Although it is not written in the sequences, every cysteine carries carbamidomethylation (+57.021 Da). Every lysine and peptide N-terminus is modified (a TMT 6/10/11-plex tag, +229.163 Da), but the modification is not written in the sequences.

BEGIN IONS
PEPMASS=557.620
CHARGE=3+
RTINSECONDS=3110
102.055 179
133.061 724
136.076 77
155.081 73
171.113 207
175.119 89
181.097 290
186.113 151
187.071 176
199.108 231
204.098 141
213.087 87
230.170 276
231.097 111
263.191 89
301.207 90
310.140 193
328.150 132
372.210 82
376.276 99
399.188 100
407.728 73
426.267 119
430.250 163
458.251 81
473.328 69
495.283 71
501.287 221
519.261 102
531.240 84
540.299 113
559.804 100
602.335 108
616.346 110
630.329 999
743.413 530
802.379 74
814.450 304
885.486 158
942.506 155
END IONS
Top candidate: AEAELAAGPTPTEAN - 0.99
Modifications: only the fixed ones; Elemental formula: C68[13C]4H116N17[15N]O27; Share of listed intensity explained: 79%; Cleavages seen: 11 of 14; Protein: Raftlin (Rftn1, Q6A0D4); Position in protein: 540-554; Organism: Mus musculus; Observed mass: 1669.838 Da; Residues whose order the peaks leave open: P9-T10, P11-E13
Identified fragments: 133.061 -> y1 | 204.098 -> y2 | 531.240 -> y5 | 301.207 -> b1 | 430.250 -> b2 | 501.287 -> b3 | 630.329 -> b4 | 743.413 -> b5 | 814.450 -> b6 | 885.486 -> b7 | 942.506 -> b8 | 187.071 -> y2-17 | 602.335 -> a4 | 155.081 -> int GP | 171.113 -> int PT-28 | 181.097 -> int PT-18 | 199.108 -> int PT | 213.087 -> int TE-18 | 231.097 -> int TE | 310.140 -> int PTE-18 | 328.150 -> int PTE | 399.188 -> int PTEA | 102.055 -> immonium E | 230.170 -> intact tag

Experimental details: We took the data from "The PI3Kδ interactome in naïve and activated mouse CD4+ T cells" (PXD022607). The biological source of the sample is Mus musculus. The sample: material: CD4+ T cell blasts; extract: streptavidin affinity purification; mixed: p110δ-AviTag vs control pull-down, unstimulated vs TCR-stimulated. Protease: trypsin. Precursors were fragmented using HCD; instrument: Q Exactive Plus.